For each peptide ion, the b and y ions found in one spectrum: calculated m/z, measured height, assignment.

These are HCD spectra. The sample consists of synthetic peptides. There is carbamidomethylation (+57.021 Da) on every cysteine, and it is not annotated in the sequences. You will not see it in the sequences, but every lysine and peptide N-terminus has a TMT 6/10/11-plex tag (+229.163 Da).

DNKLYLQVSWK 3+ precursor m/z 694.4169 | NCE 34
> [281.681]=0.010 y2++
> [325.197]=0.010 y3++
> [345.197]=0.150 b1+
> [376.276]=0.360 y1+
> [408.753]=0.150 b3++
> [459.240]=0.030 b2+
> [465.295]=0.320 b4++
> [546.826]=0.700 b5++
> [562.355]=0.250 y2+
> [603.368]=0.570 b6++
> [649.387]=0.680 y3+
> [667.398]=1.000 b7++
> [716.932]=0.330 b8++
> [748.456]=0.310 y4+
> [760.448]=0.190 b9++
> [812.005]=0.020 y9++
> [816.498]=0.030 b3+
> [853.488]=0.020 b10++
> [869.027]=0.090 y10++
> [876.514]=0.160 y5+
> [929.582]=0.020 b4+
> [989.598]=0.110 y6+
> [1092.645]=0.040 b5+
> [1152.661]=0.040 y7+
> [1205.729]=0.030 b6+
> [1265.745]=0.010 y8+
> [1333.788]=0.020 b7+

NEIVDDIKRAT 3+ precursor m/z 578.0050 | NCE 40
> [120.066]=0.040 y1+
> [191.103]=0.030 y2+
> [344.213]=0.220 b1+
> [347.204]=0.050 y3+
> [352.734]=0.040 y4++
> [409.276]=1.000 y5++
> [466.790]=0.690 y6++
> [473.256]=0.750 b2+
> [524.303]=0.040 y7++
> [573.838]=0.050 y8++
> [586.340]=0.450 b3+
> [630.380]=0.080 y9++
> [685.408]=0.120 b4+
> [693.406]=0.090 b8++
> [694.901]=0.060 y10++
> [704.462]=0.010 y4+
> [800.435]=0.310 b5+
> [817.546]=0.030 y5+
> [915.462]=0.310 b6+
> [932.573]=0.020 y6+
> [1028.546]=0.030 b7+
> [1047.600]=0.030 y7+
> [1146.668]=0.030 y8+

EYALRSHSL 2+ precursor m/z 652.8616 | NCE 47
> [110.071]=1.000 Imm-H
> [132.102]=0.030 y1+
> [356.193]=0.130 y3+
> [359.213]=0.300 b1+
> [431.753]=0.050 b5++
> [443.225]=0.070 y4+
> [522.276]=0.330 b2+
> [593.313]=0.560 b3+
> [599.326]=0.060 y5+
> [706.397]=0.170 b4+
> [946.510]=0.080 y8+

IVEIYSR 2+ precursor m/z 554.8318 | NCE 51
> [175.119]=0.640 y1+
> [262.151]=0.140 y2+
> [343.254]=1.000 b1+
> [425.214]=0.090 y3+
> [442.323]=0.660 b2+
> [538.298]=0.150 y4+
> [571.365]=0.970 b3+
> [667.341]=0.040 y5+
> [684.449]=0.050 b4+
> [766.409]=0.050 y6+

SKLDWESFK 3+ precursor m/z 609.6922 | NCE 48
> [317.202]=0.240 b1+
> [337.734]=0.150 b2++
> [376.276]=0.490 y1+
> [394.276]=0.060 b3++
> [451.789]=1.000 b4++
> [523.344]=0.190 y2+
> [544.829]=0.030 b5++
> [609.350]=0.080 b6++
> [610.376]=0.300 y3+
> [652.866]=0.020 b7++
> [674.460]=0.060 b2+
> [739.419]=0.090 y4+
> [787.544]=0.020 b3+
> [902.571]=0.120 b4+
> [925.498]=0.090 y5+
> [1040.525]=0.030 y6+
> [1088.651]=0.010 b5+
> [1153.609]=0.020 y7+

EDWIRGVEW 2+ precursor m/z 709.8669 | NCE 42
> [205.097]=0.140 y1+
> [334.140]=0.020 y2+
> [359.213]=0.190 b1+
> [465.256]=0.150 b5++
> [473.251]=0.050 y7++
> [474.240]=1.000 b2+
> [493.766]=0.070 b6++
> [543.301]=0.060 b7++
> [607.822]=0.100 b8++
> [646.331]=0.080 y5+
> [660.319]=0.760 b3+
> [759.415]=0.430 y6+
> [773.403]=0.320 b4+
> [945.494]=0.580 y7+
> [1060.521]=0.210 y8+

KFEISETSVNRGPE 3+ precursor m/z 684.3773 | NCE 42
> [148.060]=0.090 y1+
> [245.113]=0.560 y2+
> [294.218]=0.460 b1++
> [302.135]=0.190 y3+
> [367.752]=0.150 b2++
> [432.273]=1.000 b3++
> [458.236]=0.090 y4+
> [488.815]=0.260 b4++
> [532.331]=0.350 b5++
> [572.279]=0.130 y5+
> [587.428]=0.360 b1+
> [596.853]=0.430 b6++
> [647.376]=0.230 b7++
> [671.347]=0.120 y6+
> [690.892]=0.190 b8++
> [734.497]=0.040 b2+
> [758.379]=0.190 y7+
> [797.448]=0.080 b10++
> [859.427]=0.320 y8+
> [863.539]=0.170 b3+
> [988.469]=0.080 y9+
> [1075.501]=0.220 y10+
> [1188.585]=0.160 y11+
> [1317.628]=0.050 y12+
> [1464.697]=0.080 y13+